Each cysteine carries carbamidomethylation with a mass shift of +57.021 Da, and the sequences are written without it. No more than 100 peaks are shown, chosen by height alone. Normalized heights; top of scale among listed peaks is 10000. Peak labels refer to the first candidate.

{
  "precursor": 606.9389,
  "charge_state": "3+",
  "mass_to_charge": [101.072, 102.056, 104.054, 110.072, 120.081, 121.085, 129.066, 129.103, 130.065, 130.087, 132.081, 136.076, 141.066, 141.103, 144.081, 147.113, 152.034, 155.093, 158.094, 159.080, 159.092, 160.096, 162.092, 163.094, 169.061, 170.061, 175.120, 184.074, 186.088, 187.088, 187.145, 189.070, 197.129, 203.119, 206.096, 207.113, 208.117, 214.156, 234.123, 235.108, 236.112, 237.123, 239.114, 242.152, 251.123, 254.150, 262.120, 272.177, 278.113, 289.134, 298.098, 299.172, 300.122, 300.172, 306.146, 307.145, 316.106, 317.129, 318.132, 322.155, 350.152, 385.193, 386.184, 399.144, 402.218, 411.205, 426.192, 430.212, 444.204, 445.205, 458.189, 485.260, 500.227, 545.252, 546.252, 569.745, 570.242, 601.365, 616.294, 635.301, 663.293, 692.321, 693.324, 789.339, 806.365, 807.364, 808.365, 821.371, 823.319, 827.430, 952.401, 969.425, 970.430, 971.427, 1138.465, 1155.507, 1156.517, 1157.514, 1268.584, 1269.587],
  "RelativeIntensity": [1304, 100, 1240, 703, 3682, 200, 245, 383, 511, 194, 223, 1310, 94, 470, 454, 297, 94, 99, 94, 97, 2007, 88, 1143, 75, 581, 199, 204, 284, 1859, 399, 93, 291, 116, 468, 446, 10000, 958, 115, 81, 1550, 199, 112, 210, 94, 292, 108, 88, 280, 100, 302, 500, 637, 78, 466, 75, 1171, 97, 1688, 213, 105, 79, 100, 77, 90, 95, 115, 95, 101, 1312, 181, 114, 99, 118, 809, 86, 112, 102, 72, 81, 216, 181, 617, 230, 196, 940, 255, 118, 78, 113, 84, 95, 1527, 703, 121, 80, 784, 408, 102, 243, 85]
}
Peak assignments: a2 at 207.113, F immonium at 120.081, W immonium at 159.092, int GQ at 186.088, int MGQ at 317.129, b2 at 235.108, y7 at 969.425, y3 at 444.204, Y immonium at 136.076, Q immonium at 101.072, M immonium at 104.054, y2 at 307.145, a2 iso1 at 208.117, y6 at 806.365, y4 at 545.252, y8 at 1155.507, H immonium at 110.072, y7 iso1 at 970.430, int GQL at 299.172, y5 at 692.321, int HC at 298.098, int LW at 300.172, y8 iso1 at 1156.517, y1-H2O at 129.103, y2-H2O at 289.134, y1 at 147.113, int MG at 189.070, int LW-CO at 272.177, y6 iso1 at 807.364, y9 at 1268.584, y5 iso1 at 693.324, int MGQ iso1 at 318.132, int TH at 239.114, F immonium iso1 at 121.085, b2 iso1 at 236.112, y6-NH3 at 789.339, y1-NH3 at 130.087, y3 iso1 at 445.205, y7 iso2 at 971.427, y6 iso2 at 808.365, int NFTH at 500.227, int QL-CO at 214.156, y8-NH3++ at 569.745, int WY-CO at 322.155, y8-NH3++ iso1 at 570.242, y8 iso2 at 1157.514, int MGQL at 430.212, int YN at 278.113, y3-H2O at 426.192, y7-NH3 at 952.401, int GQ-CO at 158.094, int QL at 242.152, int THC at 399.144, W immonium iso1 at 160.096, int NF at 262.120, y4 iso1 at 546.252, y9 iso1 at 1269.587, int NF-CO at 234.123, int WY at 350.152, int FTH at 386.184
Rank 1: SFMGQLWYNFTHCK - 0.99
Mods: only the fixed ones; Formula: C84H115N21O21S2; Calculated monoisotopic mass: 1817.8018 Da; Precursor error: -3.8 ppm; Residues the ladder does not order: S1-F2, M3-Q5

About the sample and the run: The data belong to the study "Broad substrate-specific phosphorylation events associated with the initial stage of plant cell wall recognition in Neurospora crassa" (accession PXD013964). Species of origin: Neurospora crassa. Sample conditions: strain: FGSC 2489; genotype: wild type; medium: Vogel's salts, pre-grown on 2% sucrose; treatment: cellobiose; dose: 0.5%; time: 2 minute. Peptides were generated by digestion with trypsin. Data were collected on Q Exactive.